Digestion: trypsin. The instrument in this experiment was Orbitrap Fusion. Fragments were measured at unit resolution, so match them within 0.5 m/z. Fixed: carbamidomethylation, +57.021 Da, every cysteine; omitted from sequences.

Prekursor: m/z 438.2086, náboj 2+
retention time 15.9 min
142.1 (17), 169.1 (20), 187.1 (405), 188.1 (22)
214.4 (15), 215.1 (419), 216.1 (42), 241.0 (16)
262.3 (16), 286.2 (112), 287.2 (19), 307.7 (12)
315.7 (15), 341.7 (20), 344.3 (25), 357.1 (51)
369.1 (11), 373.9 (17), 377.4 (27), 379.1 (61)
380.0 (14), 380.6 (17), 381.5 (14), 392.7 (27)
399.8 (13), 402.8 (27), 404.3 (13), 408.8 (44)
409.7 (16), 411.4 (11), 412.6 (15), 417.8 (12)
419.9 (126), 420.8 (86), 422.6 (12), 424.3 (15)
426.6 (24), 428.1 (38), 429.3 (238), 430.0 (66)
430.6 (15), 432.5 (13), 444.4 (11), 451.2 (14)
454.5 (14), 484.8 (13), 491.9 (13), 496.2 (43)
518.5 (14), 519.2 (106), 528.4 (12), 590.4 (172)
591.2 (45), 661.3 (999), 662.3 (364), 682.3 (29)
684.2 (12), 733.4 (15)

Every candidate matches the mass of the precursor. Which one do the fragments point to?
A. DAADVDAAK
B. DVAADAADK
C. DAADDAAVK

Final answer: B, DVAADAADK. How many b and y ions match? 3 for A, 9 for B and 2 for C.

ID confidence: high, 99%
Assignments: 187.1 = a2, 215.1 = b2, 286.2 = b3, 357.1 = b4, 429.3 = parent-H2O++, 519.2 = y5, 590.4 = y6, 591.2 = y6 M+1, 661.3 = y7, 662.3 = y7 M+1